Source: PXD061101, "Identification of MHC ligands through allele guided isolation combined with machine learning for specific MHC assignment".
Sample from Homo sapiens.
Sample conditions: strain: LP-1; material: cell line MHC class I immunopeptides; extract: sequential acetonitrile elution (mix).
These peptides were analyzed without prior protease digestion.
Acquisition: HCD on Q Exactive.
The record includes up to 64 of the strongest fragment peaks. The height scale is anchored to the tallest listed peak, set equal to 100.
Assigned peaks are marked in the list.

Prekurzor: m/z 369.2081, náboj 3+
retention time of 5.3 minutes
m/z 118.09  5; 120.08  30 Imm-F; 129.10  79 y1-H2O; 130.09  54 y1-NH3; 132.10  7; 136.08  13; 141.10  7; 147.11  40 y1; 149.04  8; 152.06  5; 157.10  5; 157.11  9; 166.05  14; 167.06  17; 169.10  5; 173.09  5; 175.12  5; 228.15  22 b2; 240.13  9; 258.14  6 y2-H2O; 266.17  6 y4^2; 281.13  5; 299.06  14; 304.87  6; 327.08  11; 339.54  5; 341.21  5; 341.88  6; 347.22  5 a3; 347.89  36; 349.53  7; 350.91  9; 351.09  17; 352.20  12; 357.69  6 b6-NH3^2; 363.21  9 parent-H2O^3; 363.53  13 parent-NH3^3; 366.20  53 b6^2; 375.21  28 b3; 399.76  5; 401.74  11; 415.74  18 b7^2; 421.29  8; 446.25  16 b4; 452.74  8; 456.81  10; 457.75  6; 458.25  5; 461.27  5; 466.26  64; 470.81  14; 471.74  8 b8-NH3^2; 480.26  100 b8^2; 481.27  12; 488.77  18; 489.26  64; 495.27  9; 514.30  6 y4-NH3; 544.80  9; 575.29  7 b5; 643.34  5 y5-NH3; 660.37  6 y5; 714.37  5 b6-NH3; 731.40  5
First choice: RAFAERVEK
Confidence: 0.99
Modifications: none
Error: -1.4 ppm
Explained intensity: 51%
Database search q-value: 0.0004
Organism: Homo sapiens
Stretches of unproven order: R1-A2